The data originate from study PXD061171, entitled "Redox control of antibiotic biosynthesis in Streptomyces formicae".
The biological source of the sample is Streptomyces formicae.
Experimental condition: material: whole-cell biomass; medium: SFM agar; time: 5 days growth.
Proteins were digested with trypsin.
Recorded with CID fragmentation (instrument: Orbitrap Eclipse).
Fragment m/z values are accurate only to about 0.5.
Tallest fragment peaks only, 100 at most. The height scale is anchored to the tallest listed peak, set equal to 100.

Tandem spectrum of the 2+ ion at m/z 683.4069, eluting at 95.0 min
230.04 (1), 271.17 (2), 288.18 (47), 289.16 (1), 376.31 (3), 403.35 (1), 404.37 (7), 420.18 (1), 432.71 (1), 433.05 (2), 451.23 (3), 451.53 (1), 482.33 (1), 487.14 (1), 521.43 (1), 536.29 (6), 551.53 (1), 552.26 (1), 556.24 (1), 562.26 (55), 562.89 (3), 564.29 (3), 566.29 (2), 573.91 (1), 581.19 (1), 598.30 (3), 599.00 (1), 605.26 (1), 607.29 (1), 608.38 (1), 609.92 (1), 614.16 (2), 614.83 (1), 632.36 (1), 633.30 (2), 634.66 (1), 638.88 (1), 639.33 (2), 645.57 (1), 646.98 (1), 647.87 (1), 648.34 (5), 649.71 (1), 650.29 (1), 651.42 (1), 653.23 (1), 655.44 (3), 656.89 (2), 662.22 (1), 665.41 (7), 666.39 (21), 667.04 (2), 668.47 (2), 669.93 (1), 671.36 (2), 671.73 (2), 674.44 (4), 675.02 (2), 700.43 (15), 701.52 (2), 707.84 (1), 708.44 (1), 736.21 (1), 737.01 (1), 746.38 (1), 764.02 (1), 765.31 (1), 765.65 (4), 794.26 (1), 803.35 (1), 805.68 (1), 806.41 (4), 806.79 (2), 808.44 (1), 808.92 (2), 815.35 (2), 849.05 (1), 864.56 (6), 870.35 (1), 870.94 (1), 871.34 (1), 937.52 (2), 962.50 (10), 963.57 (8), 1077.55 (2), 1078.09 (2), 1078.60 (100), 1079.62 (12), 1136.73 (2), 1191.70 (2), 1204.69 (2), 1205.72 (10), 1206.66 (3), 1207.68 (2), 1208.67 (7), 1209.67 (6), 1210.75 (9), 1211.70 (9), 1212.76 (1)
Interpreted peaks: 288.18: y2; 700.43: y6; 962.50: y8; 404.37: b1; 666.39: b3; 864.56: b5; 1078.60: b7; 271.17: y2-NH3; 648.34: b3-H2O; 376.31: a1; 674.44: parent-H2O 2+; 701.52: y6 iso1; 1079.62: b7 iso1
Plausible peptides:
1. [TMTpro]-VFDVVVDLR - confident, 99%
PTMs: a TMTpro tag on the N-terminus; Monoisotopic mass: 1364.7988 Da; Cleavages seen: 4 of 8; Protein: dTDP-4-dehydrorhamnose 3,5-epimerase (KY5_0148c, A0A291Q0Z2); Residues the ladder does not order: F2-D3, V6-D7, L8-R9